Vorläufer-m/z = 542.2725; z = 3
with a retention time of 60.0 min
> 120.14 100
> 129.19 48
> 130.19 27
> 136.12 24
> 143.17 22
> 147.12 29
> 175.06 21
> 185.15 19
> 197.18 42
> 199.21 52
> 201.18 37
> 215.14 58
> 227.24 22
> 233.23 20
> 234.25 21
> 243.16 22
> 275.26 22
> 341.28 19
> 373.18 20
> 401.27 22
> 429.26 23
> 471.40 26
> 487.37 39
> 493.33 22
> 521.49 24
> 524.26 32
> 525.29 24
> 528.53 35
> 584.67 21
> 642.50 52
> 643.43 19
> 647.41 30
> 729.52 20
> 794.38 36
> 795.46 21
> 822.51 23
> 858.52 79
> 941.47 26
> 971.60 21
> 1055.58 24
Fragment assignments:
* 120.14 = immonium F
* 129.19 = y1-H2O
* 147.12 = y1
* 215.14 = a2
* 243.16 = b2
* 275.26 = y2
* 373.18 = y3-NH3
* 471.40 = y7^2
* 487.37 = y4
* 528.53 = y8^2
* 584.67 = y9^2
* 642.50 = y10^2
* 647.41 = y5
* 794.38 = y6
* 795.46 = y6 13C
* 941.47 = y7
* 1055.58 = y8
Sequence: ELVDLNFFC[+57.0215]PDKK
Assignment confidence: confident
Could also be: none in contention
Elemental formula: C74H113N17O22S | Precursor mass error: -0.6 ppm | Share of listed intensity explained: 49% | Cleavages seen: 10 of 12 | Protein match: PAT complex subunit CCDC47 (A0A913WY85)

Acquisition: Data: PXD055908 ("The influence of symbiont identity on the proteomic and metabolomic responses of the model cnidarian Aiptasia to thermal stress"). The origin of the sample is Exaiptasia diaphana. The enzyme used for digestion was trypsin. Instrument used: Orbitrap Fusion Lumos. Fragmentation used: HCD. Fragments were measured at unit resolution, so match them within 0.5 m/z.